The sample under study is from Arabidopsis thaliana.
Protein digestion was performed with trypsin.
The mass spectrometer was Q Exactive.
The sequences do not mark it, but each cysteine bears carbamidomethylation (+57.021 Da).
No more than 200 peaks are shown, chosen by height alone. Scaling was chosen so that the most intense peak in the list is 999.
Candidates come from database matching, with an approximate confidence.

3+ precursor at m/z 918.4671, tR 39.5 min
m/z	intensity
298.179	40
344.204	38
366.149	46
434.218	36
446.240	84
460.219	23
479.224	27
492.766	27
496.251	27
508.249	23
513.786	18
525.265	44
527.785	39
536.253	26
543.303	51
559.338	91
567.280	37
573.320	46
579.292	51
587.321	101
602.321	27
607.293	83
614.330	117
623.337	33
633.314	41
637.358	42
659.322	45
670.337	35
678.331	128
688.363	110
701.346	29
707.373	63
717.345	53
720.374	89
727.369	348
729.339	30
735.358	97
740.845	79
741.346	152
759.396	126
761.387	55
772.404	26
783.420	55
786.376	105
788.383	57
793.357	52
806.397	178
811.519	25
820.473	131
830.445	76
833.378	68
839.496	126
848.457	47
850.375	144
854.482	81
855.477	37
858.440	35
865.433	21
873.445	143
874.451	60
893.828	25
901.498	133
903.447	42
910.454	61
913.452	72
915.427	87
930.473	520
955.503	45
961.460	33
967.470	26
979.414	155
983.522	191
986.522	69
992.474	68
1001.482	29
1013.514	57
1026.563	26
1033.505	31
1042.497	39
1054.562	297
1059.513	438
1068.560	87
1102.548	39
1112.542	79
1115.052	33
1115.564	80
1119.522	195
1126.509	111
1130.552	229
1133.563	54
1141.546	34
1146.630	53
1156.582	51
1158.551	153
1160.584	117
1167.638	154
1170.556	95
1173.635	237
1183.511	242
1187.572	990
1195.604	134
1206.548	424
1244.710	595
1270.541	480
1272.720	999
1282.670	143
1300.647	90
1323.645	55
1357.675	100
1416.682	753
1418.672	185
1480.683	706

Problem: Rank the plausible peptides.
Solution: VPVPAENIYAIDNGLGAEGNAELAAER
Assignment confidence: confident

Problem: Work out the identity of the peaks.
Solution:
446.240  y4
525.265  internal PAENI
670.337  y14-H2O(2+)
688.363  y6
707.373  b7
727.369  y15-H2O(2+)
759.396  y7
820.473  b8
873.445  y8
874.451  y8 iso1
913.452  y9-NH3
930.473  y9
967.470  y19(2+)
983.522  b9
1026.563  a10
1042.497  y10-NH3
1054.562  b10
1059.513  y10
1112.542  y11-H2O
1130.552  y11
1167.638  b11
1170.556  y12-NH3
1187.572  y12
1282.670  b12
1300.647  y13
1357.675  y14

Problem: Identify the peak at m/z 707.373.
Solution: Ion: b7. m/z: 707.373. Corresponds to the first 7 residues (VPVPAEN), charge 1+.